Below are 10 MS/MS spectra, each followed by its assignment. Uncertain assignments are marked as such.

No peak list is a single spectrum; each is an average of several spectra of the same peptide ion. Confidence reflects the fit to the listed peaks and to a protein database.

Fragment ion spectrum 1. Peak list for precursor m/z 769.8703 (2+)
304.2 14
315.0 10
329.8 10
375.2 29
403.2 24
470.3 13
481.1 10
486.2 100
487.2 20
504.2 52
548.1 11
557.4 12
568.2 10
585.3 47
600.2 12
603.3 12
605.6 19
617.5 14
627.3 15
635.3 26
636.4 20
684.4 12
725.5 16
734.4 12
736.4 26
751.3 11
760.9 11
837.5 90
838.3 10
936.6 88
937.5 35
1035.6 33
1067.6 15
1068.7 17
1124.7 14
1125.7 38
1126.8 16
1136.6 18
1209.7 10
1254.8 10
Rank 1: Q[Gln->pyro-Glu]AGYTVVTTSSEQGK (0.99)
Explained intensity: 64% | Species: Escherichia coli
Fragment annotation:
304.2 14 ?
315.0 10 ?
329.8 10 ?
375.2 29 a4
403.2 24 b4
470.3 13 ?
481.1 10 ?
486.2 100 b5-H2O
487.2 20 ?
504.2 52 b5
548.1 11 ?
557.4 12 ?
568.2 10 ?
585.3 47 b6-H2O
600.2 12 ?
603.3 12 b6
605.6 19 ?
617.5 14 ?
627.3 15 ?
635.3 26 y6
636.4 20 ?
684.4 12 b7-H2O
725.5 16 ?
734.4 12 ?
736.4 26 y7
751.3 11 ?
760.9 11 prec-H2O++
837.5 90 y8
838.3 10 y8 isotope
936.6 88 y9
937.5 35 y9 isotope
1035.6 33 y10
1067.6 15 ?
1068.7 17 ?
1124.7 14 ?
1125.7 38 ?
1126.8 16 ?
1136.6 18 y11
1209.7 10 ?
1254.8 10 ?

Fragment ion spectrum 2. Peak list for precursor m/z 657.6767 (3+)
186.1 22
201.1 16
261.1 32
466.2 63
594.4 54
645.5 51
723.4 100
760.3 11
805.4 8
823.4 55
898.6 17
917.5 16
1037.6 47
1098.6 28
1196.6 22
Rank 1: KNFALAMPYLVEQGFSR (0.90)
Explained intensity: 59% | Species: Escherichia coli
Fragment annotation:
186.1 22 ?
201.1 16 ?
261.1 32 ?
466.2 63 y4
594.4 54 y5
645.5 51 b6
723.4 100 y6
760.3 11 ?
805.4 8 y7-NH3
823.4 55 ?
898.6 17 ?
917.5 16 y8-H2O
1037.6 47 ?
1098.6 28 y9
1196.6 22 ?

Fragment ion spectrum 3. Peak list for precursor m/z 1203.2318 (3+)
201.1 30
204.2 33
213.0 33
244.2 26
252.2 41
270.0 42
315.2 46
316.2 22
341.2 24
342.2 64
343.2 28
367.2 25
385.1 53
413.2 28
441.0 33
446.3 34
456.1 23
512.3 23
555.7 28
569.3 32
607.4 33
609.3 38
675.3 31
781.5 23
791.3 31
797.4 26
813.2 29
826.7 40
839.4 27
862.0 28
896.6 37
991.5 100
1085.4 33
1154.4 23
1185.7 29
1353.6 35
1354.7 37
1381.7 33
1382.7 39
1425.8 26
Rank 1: APTADLEDDRPSLPDEVALGVTYDN[Deamidated]IDDYLEGK (0.90)
Explained intensity: 28% | Species: Escherichia coli
Fragment annotation:
201.1 30 ?
204.2 33 y2
213.0 33 ?
244.2 26 ?
252.2 41 b3-H2O
270.0 42 b3
315.2 46 ?
316.2 22 ?
341.2 24 b4
342.2 64 ?
343.2 28 ?
367.2 25 ?
385.1 53 ?
413.2 28 ?
441.0 33 ?
446.3 34 y4
456.1 23 b5
512.3 23 ?
555.7 28 ?
569.3 32 b6
607.4 33 ?
609.3 38 y5
675.3 31 ?
781.5 23 ?
791.3 31 ?
797.4 26 b15++
813.2 29 ?
826.7 40 ?
839.4 27 y7
862.0 28 b16++
896.6 37 ?
991.5 100 ?
1085.4 33 ?
1154.4 23 ?
1185.7 29 ?
1353.6 35 ?
1354.7 37 ?
1381.7 33 b13
1382.7 39 ?
1425.8 26 ?

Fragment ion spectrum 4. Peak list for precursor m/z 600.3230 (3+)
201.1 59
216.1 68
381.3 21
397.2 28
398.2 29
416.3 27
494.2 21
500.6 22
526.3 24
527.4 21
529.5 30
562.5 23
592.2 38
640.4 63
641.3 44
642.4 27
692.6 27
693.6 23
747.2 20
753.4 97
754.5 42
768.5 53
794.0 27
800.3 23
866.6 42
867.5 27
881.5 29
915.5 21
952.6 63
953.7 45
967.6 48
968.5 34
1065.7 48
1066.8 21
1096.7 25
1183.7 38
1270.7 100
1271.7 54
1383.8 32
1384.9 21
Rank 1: LSSQISSETLLNEHLK (0.99)
Explained intensity: 60% | Species: Escherichia coli
Fragment annotation:
201.1 59 b2
216.1 68 ?
381.3 21 ?
397.2 28 y3
398.2 29 b4-H2O
416.3 27 b4
494.2 21 ?
500.6 22 ?
526.3 24 y4
527.4 21 ?
529.5 30 ?
562.5 23 ?
592.2 38 y10++
640.4 63 y5
641.3 44 ?
642.4 27 ?
692.6 27 y12++
693.6 23 ?
747.2 20 ?
753.4 97 y6
754.5 42 y6 isotope
768.5 53 ?
794.0 27 ?
800.3 23 y14++
866.6 42 y7
867.5 27 y7 isotope
881.5 29 ?
915.5 21 b9-H2O
952.6 63 ?
953.7 45 ?
967.6 48 y8
968.5 34 y8 isotope
1065.7 48 ?
1066.8 21 ?
1096.7 25 y9
1183.7 38 y10
1270.7 100 y11
1271.7 54 y11 isotope
1383.8 32 y12
1384.9 21 y12 isotope

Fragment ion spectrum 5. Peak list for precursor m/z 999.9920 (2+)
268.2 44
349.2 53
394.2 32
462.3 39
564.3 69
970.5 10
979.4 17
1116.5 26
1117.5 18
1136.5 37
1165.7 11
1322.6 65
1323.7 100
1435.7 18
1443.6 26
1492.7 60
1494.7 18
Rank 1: Q[Gln->pyro-Glu]GQPIGLGEASNDTWITTK (0.90)
Explained intensity: 73% | Species: Escherichia coli
Fragment annotation:
268.2 44 ?
349.2 53 y3
394.2 32 b4
462.3 39 y4
564.3 69 b6
970.5 10 ?
979.4 17 ?
1116.5 26 ?
1117.5 18 ?
1136.5 37 y10
1165.7 11 ?
1322.6 65 y12
1323.7 100 a14
1435.7 18 y13
1443.6 26 ?
1492.7 60 y14
1494.7 18 ?

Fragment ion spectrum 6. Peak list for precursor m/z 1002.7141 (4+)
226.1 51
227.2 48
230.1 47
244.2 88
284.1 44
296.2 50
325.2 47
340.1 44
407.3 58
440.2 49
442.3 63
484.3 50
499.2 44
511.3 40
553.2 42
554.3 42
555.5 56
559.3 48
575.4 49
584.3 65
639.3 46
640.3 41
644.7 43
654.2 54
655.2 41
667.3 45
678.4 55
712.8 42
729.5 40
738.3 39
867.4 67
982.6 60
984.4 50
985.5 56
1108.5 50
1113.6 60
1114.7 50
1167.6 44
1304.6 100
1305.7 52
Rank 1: NPQVDIAEDNAFFPSEYSLSQYTSPVSDLDGVDYPK (0.90)
Explained intensity: 34% | Species: Escherichia coli
Fragment annotation:
226.1 51 ?
227.2 48 ?
230.1 47 ?
244.2 88 y2
284.1 44 ?
296.2 50 ?
325.2 47 ?
340.1 44 b3
407.3 58 y3
440.2 49 ?
442.3 63 ?
484.3 50 ?
499.2 44 ?
511.3 40 y9++
553.2 42 ?
554.3 42 ?
555.5 56 ?
559.3 48 ?
575.4 49 ?
584.3 65 ?
639.3 46 ?
640.3 41 ?
644.7 43 ?
654.2 54 ?
655.2 41 ?
667.3 45 b6
678.4 55 y6
712.8 42 ?
729.5 40 ?
738.3 39 ?
867.4 67 b8
982.6 60 b9
984.4 50 ?
985.5 56 ?
1108.5 50 y10
1113.6 60 ?
1114.7 50 ?
1167.6 44 b11
1304.6 100 y12
1305.7 52 y12 isotope

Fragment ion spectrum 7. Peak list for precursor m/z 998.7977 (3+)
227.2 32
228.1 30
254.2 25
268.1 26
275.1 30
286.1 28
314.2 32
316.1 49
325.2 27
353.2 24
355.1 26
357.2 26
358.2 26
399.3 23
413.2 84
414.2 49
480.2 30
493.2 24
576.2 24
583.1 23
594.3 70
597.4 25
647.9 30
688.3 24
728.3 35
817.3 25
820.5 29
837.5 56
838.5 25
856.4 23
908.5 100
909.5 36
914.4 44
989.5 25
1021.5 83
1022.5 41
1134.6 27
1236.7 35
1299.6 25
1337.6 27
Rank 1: LLSPSTADEIWN[Deamidated]EC[Carbamidomethyl]NELLAQDNFSAR (0.50); alternatively LLSPSTADEIWNEC[Carbamidomethyl]N[Deamidated]ELLAQDNFSAR (0.40)
The doubt is over which residue is modified.
Species: Escherichia coli
Fragment annotation, assuming the first:
227.2 32 b2
228.1 30 ?
254.2 25 ?
268.1 26 ?
275.1 30 ?
286.1 28 ?
314.2 32 b3
316.1 49 y3-NH3
325.2 27 ?
353.2 24 ?
355.1 26 y6++
357.2 26 ?
358.2 26 ?
399.3 23 ?
413.2 84 ?
414.2 49 ?
480.2 30 y4
493.2 24 ?
576.2 24 y5-H2O
583.1 23 ?
594.3 70 y5
597.4 25 ?
647.9 30 ?
688.3 24 ?
728.3 35 ?
817.3 25 ?
820.5 29 ?
837.5 56 y7
838.5 25 y7 isotope
856.4 23 ?
908.5 100 y8
909.5 36 y8 isotope
914.4 44 b9
989.5 25 ?
1021.5 83 y9
1022.5 41 y9 isotope
1134.6 27 y10
1236.7 35 ?
1299.6 25 ?
1337.6 27 ?

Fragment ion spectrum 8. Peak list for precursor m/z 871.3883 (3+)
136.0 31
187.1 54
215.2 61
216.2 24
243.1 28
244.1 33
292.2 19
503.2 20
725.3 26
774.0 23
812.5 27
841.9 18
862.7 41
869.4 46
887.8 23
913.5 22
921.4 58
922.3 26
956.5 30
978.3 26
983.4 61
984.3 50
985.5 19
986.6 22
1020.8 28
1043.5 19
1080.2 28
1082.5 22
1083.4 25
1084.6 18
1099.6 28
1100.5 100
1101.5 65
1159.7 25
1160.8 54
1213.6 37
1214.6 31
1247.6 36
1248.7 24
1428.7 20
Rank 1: GADMGASFGAGASATLFGSSGSGNFMTR (0.90)
Explained intensity: 35% | Species: Escherichia coli
Fragment annotation:
136.0 31 ?
187.1 54 ?
215.2 61 ?
216.2 24 ?
243.1 28 ?
244.1 33 b3
292.2 19 ?
503.2 20 b6
725.3 26 y6
774.0 23 ?
812.5 27 y7
841.9 18 ?
862.7 41 ?
869.4 46 y8
887.8 23 ?
913.5 22 ?
921.4 58 ?
922.3 26 ?
956.5 30 y9
978.3 26 ?
983.4 61 ?
984.3 50 ?
985.5 19 ?
986.6 22 ?
1020.8 28 ?
1043.5 19 y10
1080.2 28 ?
1082.5 22 ?
1083.4 25 y11-NH3
1084.6 18 y11-NH3 isotope
1099.6 28 ?
1100.5 100 y11
1101.5 65 y11 isotope
1159.7 25 ?
1160.8 54 ?
1213.6 37 ?
1214.6 31 ?
1247.6 36 y12
1248.7 24 y12 isotope
1428.7 20 ?

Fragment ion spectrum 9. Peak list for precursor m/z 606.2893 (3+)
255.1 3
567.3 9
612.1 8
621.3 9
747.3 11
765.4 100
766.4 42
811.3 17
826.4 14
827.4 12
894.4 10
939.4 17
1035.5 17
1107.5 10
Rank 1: QDC[Carbamidomethyl]AHVDIISPGTFEK (0.90)
Explained intensity: 75% | Species: Escherichia coli
Fragment annotation:
255.1 3 ?
567.3 9 ?
612.1 8 b5
621.3 9 ?
747.3 11 y7-H2O
765.4 100 y7
766.4 42 y7 isotope
811.3 17 ?
826.4 14 b7
827.4 12 ?
894.4 10 ?
939.4 17 b8
1035.5 17 b9-NH3
1107.5 10 ?

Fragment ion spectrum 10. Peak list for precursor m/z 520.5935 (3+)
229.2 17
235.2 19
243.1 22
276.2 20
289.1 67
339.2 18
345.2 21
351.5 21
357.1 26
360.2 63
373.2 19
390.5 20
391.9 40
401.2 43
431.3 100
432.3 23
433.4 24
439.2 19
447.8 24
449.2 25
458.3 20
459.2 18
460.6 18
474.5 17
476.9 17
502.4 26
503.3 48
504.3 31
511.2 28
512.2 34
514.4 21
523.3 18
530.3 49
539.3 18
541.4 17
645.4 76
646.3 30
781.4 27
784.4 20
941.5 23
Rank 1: QEVTTEGGLDVAGQR (0.90)
Explained intensity: 40% | Species: Escherichia coli
Fragment annotation:
229.2 17 ?
235.2 19 ?
243.1 22 ?
276.2 20 ?
289.1 67 ?
339.2 18 b3-H2O
345.2 21 ?
351.5 21 ?
357.1 26 b3
360.2 63 y3
373.2 19 b7++
390.5 20 ?
391.9 40 ?
401.2 43 ?
431.3 100 y4
432.3 23 y4 isotope
433.4 24 ?
439.2 19 ?
447.8 24 ?
449.2 25 ?
458.3 20 b4
459.2 18 ?
460.6 18 ?
474.5 17 ?
476.9 17 ?
502.4 26 ?
503.3 48 ?
504.3 31 ?
511.2 28 ?
512.2 34 y5-H2O
514.4 21 ?
523.3 18 ?
530.3 49 y5
539.3 18 ?
541.4 17 ?
645.4 76 y6
646.3 30 y6 isotope
781.4 27 ?
784.4 20 b8-H2O
941.5 23 ?

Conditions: The specimen is from Escherichia coli. The fragmentation method was HCD. The fragment scans are low resolution (about ±0.5 m/z).